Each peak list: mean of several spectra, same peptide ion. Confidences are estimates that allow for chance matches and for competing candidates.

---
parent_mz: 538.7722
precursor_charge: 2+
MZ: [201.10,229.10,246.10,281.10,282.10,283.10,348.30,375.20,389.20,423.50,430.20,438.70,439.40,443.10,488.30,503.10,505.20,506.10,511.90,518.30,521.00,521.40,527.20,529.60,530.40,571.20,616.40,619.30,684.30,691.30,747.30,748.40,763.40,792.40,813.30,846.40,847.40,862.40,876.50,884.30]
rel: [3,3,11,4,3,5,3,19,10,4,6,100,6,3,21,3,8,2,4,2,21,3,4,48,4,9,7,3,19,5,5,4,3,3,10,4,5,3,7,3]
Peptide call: EAPYQLEAR - 0.99
Modifications: none | Molecular formula: C47H73N13O16 | Matched intensity: 66% | Bonds covered: 5 of 8 | Source protein: Staphylococcal nuclease domain-containing protein 1 (snd1, Q9Y7U7) | Protein positions: 368-376 | Order not fixed by the main ion series: E1-A2, P3-Y4, A8-R9
Fragment matches:
246.10 → y2
375.20 → y3
488.30 → y4
616.40 → y5
876.50 → y7
438.70 → y7^2
201.10 → b2
229.10 → y2-NH3
571.20 → b5-H2O
684.30 → b6-H2O
813.30 → b7-H2O
529.60 → prec-H2O^2

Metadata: The sample derives from Schizosaccharomyces pombe. Dissociation method: CID. Expect fragment mass errors of up to 0.5 m/z.